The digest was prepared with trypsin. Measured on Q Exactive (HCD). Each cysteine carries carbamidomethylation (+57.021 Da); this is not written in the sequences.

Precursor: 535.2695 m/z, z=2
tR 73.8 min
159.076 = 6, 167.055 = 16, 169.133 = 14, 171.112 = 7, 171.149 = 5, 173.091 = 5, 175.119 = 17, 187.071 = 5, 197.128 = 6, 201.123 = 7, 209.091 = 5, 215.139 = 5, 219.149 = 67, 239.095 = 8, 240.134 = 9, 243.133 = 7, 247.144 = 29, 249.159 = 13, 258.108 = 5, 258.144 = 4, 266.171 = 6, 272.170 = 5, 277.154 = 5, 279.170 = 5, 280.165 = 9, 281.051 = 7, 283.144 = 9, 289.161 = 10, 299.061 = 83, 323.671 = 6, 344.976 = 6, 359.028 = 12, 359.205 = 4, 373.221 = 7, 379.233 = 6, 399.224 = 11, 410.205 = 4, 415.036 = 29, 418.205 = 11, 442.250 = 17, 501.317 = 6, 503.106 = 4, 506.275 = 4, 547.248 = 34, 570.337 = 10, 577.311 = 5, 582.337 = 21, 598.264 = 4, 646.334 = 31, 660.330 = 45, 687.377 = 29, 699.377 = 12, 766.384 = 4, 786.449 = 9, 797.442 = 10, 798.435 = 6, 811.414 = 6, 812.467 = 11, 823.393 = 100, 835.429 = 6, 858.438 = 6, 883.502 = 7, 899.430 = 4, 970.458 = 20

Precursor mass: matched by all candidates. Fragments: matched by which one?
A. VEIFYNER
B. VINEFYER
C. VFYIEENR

C

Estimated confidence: 99%
Explained peaks:
  175.12 y1
  219.15 a2
  247.14 b2
  289.16 y2
  410.21 b3
  418.21 y3
  547.25 y4
  660.33 y5
  823.39 y6
  970.46 y7